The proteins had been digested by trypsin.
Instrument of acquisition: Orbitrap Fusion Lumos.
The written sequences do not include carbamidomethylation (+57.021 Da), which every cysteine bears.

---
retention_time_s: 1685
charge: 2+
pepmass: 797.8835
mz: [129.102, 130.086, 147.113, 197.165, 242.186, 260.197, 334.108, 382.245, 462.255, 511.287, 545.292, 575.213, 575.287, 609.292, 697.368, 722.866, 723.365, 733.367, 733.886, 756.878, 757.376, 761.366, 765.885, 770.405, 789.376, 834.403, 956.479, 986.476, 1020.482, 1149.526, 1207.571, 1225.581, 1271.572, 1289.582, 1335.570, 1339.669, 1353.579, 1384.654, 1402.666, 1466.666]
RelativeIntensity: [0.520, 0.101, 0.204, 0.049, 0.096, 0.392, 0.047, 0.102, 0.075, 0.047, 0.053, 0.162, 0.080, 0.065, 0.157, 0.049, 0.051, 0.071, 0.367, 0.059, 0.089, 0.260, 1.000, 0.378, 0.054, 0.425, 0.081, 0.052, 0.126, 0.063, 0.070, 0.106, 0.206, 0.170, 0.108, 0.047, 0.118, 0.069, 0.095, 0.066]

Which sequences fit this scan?
- KLGM[+15.9949]EWPQM[+15.9949]SDLK - confident

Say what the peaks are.
129.102 y1-H2O+; 130.086 y1-NH3+; 147.113 y1+; 242.186 b2+; 260.197 y2+; 334.108 int. GM[+15.9949]E; 382.245 b4-CH4SO+; 462.255 y4+; 511.287 b5-CH4SO+; 545.292 y5-CH4SO+; 575.213 int. PQM[+15.9949]SD; 575.287 b5+; 609.292 y5+; 697.368 b6-CH4SO+; 733.367 a6+; 761.366 b6+; 765.885 p-CH4SO++; 770.405 y7-CH4SO+; 789.376 p-NH3++; 834.403 y7+; 956.479 y8-CH4SO+; 986.476 b8+; 1020.482 y8+; 1149.526 y9+; 1271.572 b11-CH4SO+; 1289.582 y11-CH4SO+; 1335.570 b11+; 1353.579 y11+; 1384.654 b12-CH4SO+; 1402.666 y12-CH4SO+; 1466.666 y12+

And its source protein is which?
Thioredoxin (CTM62_03315, A0A2D3L5P3), residues 222 to 234; it is shared, with other genes numbering 12.

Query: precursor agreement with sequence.
The deviation from the calculated m/z of 797.8838 is -0.4 ppm.